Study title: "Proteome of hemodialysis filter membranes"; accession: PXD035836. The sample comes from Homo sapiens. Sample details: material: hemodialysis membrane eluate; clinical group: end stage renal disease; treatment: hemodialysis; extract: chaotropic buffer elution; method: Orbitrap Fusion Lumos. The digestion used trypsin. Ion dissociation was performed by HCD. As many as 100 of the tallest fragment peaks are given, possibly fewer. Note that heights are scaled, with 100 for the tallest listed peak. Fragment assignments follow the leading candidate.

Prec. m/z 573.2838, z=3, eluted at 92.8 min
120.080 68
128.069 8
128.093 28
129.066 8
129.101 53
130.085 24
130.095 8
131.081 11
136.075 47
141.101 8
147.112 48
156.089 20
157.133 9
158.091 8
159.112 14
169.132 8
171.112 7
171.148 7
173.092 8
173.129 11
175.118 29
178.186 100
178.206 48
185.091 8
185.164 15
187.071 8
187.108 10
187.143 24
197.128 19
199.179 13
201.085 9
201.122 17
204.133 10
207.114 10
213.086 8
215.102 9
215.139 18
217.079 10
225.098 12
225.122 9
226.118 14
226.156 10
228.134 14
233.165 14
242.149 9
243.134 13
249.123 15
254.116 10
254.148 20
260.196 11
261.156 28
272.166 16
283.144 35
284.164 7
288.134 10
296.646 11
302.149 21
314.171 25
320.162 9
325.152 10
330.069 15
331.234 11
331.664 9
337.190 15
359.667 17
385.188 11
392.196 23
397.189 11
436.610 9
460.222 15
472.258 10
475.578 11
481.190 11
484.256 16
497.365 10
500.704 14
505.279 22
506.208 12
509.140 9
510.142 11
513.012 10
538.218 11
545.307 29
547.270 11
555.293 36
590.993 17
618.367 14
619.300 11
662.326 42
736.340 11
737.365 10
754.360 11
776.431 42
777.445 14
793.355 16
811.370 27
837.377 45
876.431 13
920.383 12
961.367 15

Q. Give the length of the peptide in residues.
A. Peptide length = 18 residues.

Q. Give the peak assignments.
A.
  147.112 y1
  261.156 y2
  131.081 y2(2+)
  392.196 y3
  505.279 y4
  618.367 y5
  776.431 y7
  662.326 y14(2+)
  225.098 b2
  811.370 b10
  129.101 y1-H2O
  130.085 y1-NH3
  296.646 b7-H2O(2+)
  325.152 b8-H2O(2+)
  736.340 b9-H2O
  793.355 b10-H2O
  397.189 b10-H2O(2+)
  228.134 LGG internal
  472.258 LLMN internal

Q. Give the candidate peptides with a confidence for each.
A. HSLGGGTGSGMGTLLMNK
Posterior probability: 99%

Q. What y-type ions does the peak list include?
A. y1, y2, y3, y4, y5, y7 and y14.

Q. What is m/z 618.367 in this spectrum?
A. Peak m/z 618.367 -> y5: the last 5 residues (LLMNK), charge 1+.

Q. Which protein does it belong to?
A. Tubulin beta-1 chain (TUBB1, Q9H4B7), residues 137 to 154.

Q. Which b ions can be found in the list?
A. b2 and b10.